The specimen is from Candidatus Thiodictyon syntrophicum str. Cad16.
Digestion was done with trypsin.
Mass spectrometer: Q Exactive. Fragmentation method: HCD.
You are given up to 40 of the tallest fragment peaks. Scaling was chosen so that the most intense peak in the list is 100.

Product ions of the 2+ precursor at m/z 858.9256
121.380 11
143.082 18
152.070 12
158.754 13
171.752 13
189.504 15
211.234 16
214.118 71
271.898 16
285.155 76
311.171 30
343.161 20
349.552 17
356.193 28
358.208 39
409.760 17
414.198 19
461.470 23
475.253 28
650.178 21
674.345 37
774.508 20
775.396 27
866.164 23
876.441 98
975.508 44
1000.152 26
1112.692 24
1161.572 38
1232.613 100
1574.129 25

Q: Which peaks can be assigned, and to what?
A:
* 475.253 = y4
* 674.345 = y7
* 775.396 = y8
* 876.441 = y9
* 975.508 = y10
* 1161.572 = y12
* 1232.613 = y13
* 143.082 = b2
* 214.118 = b3
* 285.155 = b4
* 356.193 = b5
* 343.161 = int AAAE

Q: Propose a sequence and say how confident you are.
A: AAAAAEADAVTTGAAAEQK (prob. 99%)

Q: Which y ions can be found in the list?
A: y4, y7, y8, y9, y10, y12 and y13.

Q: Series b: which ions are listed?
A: b2, b3, b4 and b5.